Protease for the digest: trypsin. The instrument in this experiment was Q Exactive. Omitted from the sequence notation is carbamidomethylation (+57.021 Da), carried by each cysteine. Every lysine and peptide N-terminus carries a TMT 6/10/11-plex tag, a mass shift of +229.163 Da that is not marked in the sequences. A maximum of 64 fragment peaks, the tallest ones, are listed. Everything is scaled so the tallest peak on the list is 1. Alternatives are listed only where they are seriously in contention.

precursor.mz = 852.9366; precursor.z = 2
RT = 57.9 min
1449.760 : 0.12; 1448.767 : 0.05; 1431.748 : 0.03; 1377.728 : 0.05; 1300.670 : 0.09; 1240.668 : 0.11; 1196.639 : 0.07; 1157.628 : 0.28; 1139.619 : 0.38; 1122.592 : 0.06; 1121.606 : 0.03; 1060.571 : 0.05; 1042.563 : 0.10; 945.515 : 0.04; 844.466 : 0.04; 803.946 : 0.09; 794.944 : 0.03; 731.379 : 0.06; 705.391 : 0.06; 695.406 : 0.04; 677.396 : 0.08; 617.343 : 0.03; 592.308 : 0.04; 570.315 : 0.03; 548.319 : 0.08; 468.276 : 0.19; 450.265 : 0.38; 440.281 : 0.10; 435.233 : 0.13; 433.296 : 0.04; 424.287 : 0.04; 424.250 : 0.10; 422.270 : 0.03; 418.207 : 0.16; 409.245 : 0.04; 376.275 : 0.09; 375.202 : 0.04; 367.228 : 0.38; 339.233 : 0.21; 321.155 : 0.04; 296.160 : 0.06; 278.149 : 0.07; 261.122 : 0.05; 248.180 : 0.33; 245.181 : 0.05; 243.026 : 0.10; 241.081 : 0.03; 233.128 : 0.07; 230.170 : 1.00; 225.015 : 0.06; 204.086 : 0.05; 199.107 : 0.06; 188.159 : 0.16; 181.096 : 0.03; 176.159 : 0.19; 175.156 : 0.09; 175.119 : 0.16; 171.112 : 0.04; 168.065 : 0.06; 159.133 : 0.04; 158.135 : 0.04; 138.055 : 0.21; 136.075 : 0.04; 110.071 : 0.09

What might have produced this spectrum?
HTPPTIGGS(+79.97)LPYR
Posterior probability: 99%

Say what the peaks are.
230.170 intact tag
450.265 b2-18
1139.619 y11-98
367.228 b1
339.233 a1
468.276 b2
418.207 y3-17
175.119 y1
435.233 y3
1240.668 y12-98
440.281 a2
1042.563 y10-98
110.071 Imm-H
803.946 prec-98(2+)
548.319 y4
278.149 int TPP-18
233.128 int PY-28
731.379 y7-98
199.107 int TP
296.160 int TPP
261.122 int PY
171.112 int IG
321.155 y2-17
844.466 y8-98
945.515 y9-98
409.245 int PPTI
136.075 Imm-Y
181.096 int TP-18
617.343 y5-98
570.315 y11-98(2+)

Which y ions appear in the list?
y1, y3 and y4.